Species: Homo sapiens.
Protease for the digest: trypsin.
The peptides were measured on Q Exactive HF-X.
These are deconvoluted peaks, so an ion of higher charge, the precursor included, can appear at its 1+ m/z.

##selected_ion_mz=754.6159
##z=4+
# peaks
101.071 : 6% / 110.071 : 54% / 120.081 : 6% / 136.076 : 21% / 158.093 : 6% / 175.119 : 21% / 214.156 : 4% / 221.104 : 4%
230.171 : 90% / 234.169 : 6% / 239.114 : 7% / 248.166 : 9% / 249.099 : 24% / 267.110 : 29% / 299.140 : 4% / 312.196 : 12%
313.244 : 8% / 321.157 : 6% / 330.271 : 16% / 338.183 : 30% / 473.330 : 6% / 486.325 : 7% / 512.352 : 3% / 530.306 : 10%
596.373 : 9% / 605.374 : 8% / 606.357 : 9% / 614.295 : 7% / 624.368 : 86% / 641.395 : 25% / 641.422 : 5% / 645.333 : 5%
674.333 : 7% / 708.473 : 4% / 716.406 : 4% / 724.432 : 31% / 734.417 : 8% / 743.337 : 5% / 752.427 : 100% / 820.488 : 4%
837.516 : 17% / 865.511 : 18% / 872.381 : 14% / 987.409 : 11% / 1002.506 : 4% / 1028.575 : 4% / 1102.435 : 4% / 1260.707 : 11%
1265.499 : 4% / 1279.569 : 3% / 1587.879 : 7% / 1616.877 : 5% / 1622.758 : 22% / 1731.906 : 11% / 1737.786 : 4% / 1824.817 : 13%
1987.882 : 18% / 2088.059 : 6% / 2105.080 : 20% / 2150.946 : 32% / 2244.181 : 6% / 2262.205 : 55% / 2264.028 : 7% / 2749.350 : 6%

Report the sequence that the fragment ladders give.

For the precursor at m/z 754.6159 in charge state 4+, the neutral mass is 3014.434 Da.

The y ladder begins at 19.018 (water plus a proton) and is read from the C-terminus:
y1 175.119: +156.101 = R
y2 338.183: +163.064 = Y
y4 614.295: +276.112 = tentatively E + F, order unknown
y5 743.337: +129.042 = E
y6 872.381: +129.044 = E
y7 987.409: +115.028 = D
y8 1102.435: +115.026 = D
y9 1265.499: +163.064 = Y
y10 1622.758: +357.259 = K(+229.16)
y11 1737.786: +115.028 = D
y12 1824.817: +87.031 = S
y13 1987.882: +163.065 = Y
y14 2150.946: +163.064 = Y
y15 2264.028: +113.082 = L/I
y17 2749.350: +485.322 = tentatively K(+229.16) + Q, order unknown
Gap from the last y ion to MH+: 266.09 = tentatively E + H, order unknown

The b ions, taken from the N-terminus, build up from a proton (1.007):
b2 267.110: +266.103 = tentatively E + H, order unknown
b3 624.368: +357.258 = K(+229.16)
b4 752.427: +128.059 = Q
b5 865.511: +113.084 = L/I
b6 1028.575: +163.064 = Y

Putting the steps together: [266.103 Da]K[TMT6plex]QLYYSDK[TMT6plex]YDDEE[276.112 Da]YR. This is not a full sequence. Read L as L or I.

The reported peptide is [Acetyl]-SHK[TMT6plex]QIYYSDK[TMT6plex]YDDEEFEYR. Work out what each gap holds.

[Acetyl]-SH accounts for the 266.103 gap (calc. 266.102).
FE accounts for the 276.112 gap (calc. 276.111).
Its calculated mass is 3014.434 Da, and the precursor gives 3014.434.

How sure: near certain
Fragment ions: {"y1": 175.119, "y2": 338.183, "y4": 614.295, "y5": 743.337, "y6": 872.381, "y7": 987.409, "y8": 1102.435, "y9": 1265.499, "y10": 1622.758, "y11": 1737.786, "y12": 1824.817, "y13": 1987.882, "y14": 2150.946, "y15": 2264.028, "y17": 2749.350, "b2": 267.110, "b3": 624.368, "b4": 752.427, "b5": 865.511, "b6": 1028.575, "y1-NH3": 158.093, "y2-NH3": 321.157, "y4-NH3++": 299.140, "b2-H2O": 249.099, "b3-H2O": 606.357, "b4-H2O": 734.417, "a2": 239.114, "a3": 596.373, "a4": 724.432, "a5": 837.516, "int(K[TMT6plex]Q)": 486.325, "immonium Q": 101.071, "immonium H": 110.071, "immonium F": 120.081, "immonium Y": 136.076, "whole tag": 230.171}